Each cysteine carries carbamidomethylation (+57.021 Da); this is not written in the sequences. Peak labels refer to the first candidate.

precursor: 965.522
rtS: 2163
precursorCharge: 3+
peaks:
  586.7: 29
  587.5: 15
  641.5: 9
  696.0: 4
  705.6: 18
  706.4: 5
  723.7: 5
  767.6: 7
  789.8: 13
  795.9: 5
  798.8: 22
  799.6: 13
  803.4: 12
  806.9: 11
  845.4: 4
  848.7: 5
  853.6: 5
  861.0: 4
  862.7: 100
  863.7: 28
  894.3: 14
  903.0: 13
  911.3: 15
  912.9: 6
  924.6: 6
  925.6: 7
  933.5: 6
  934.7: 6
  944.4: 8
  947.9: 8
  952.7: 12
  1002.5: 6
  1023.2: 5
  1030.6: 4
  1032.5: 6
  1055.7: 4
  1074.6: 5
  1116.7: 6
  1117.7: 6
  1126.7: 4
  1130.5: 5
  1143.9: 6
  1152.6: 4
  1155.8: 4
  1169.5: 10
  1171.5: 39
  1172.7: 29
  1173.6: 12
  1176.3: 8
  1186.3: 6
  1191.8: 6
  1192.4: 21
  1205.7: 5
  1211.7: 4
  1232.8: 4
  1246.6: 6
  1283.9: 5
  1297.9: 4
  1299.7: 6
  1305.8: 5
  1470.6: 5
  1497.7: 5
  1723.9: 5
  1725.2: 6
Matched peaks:
1074.6 → y9
1171.5 → y10
586.7 → y10++
1299.7 → y11
1169.5 → y20++
1283.9 → y22++
705.6 → b12++
798.8 → b14++
1723.9 → b15
862.7 → b15++
911.3 → b16++
1002.5 → b9-H2O
1116.7 → b10-NH3
1172.7 → y10 isotope
Best hit: SIKKTDLHPIYISVQPPSMDVLEQR - 90%
Chemical formula: C129H212N34O39S
Cleavages seen: 6 of 24
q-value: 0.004
Protein match: Guanylate kinase (Guk1, A6HEY0)
Residues: 130-154
Organism: Rattus norvegicus

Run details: The sample comes from Rattus norvegicus. Sample conditions: strain: Brown Norway; material: retina. Enzymatic digestion was performed using trypsin. The instrument in this experiment was LTQ Orbitrap Velos. Fragment masses are of low resolution, good to about 0.5 m/z.